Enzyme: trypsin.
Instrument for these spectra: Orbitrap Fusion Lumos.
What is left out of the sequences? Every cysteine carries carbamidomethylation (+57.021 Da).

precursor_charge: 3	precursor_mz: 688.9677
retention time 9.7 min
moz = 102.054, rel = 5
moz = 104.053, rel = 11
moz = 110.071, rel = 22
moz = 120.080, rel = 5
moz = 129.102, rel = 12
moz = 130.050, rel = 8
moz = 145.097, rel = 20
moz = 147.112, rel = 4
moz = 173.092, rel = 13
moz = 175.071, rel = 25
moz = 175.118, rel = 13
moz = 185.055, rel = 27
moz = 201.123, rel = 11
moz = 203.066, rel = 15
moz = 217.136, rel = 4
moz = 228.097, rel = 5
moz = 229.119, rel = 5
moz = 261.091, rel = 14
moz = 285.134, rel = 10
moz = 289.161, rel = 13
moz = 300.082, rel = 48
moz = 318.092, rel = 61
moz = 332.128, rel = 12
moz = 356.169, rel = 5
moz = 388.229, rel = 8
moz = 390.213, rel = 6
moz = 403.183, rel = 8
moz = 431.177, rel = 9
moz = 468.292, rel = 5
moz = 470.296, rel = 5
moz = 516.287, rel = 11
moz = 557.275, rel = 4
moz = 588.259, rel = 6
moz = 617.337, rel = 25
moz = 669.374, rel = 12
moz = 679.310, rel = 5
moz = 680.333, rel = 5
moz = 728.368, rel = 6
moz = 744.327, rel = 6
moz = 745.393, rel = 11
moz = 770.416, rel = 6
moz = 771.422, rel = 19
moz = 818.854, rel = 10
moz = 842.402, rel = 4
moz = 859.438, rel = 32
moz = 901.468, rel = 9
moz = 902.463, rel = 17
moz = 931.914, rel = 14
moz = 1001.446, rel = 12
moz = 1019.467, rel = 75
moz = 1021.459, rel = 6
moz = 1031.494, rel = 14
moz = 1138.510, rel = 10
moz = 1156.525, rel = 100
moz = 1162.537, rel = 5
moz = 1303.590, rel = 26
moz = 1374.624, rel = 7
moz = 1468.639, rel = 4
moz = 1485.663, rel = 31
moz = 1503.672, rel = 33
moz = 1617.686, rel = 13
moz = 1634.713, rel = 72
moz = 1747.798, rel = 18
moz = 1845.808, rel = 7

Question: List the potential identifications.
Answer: DSDLMEAFHCNQTQVNR
Confidence: 99%

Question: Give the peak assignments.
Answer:
- 102.05: immonium E
- 104.05: immonium M
- 110.07: immonium H
- 120.08: immonium F
- 175.07: a2
- 175.12: y1
- 185.06: b2-H2O
- 201.12: internal DL-CO
- 203.07: b2
- 229.12: internal DL
- 261.09: internal ME
- 285.13: internal FH
- 289.16: y2
- 300.08: b3-H2O
- 318.09: b3
- 332.13: internal MEA
- 356.17: internal AFH
- 388.23: y3
- 403.18: a4
- 431.18: b4
- 516.29: y4
- 617.34: y5
- 679.31: y11-NH3(2+)
- 728.37: y6-NH3
- 745.39: y6
- 842.40: y7-NH3
- 859.44: y7
- 931.91: y15(2+)
- 1019.47: y8
- 1138.51: y9-H2O
- 1156.53: y9
- 1303.59: y10
- 1374.62: y11
- 1485.66: y12-H2O
- 1503.67: y12
- 1617.69: y13-NH3
- 1634.71: y13
- 1747.80: y14
- 1845.81: y15-NH3

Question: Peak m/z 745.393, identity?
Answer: m/z: 745.393 | Ion: y6 | Description: the last 6 residues (QTQVNR), charge 1+

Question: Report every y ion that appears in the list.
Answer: y1, y2, y3, y4, y5, y6, y7, y8, y9, y10, y11, y12, y13, y14 and y15.

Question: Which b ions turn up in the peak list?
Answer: b2, b3 and b4.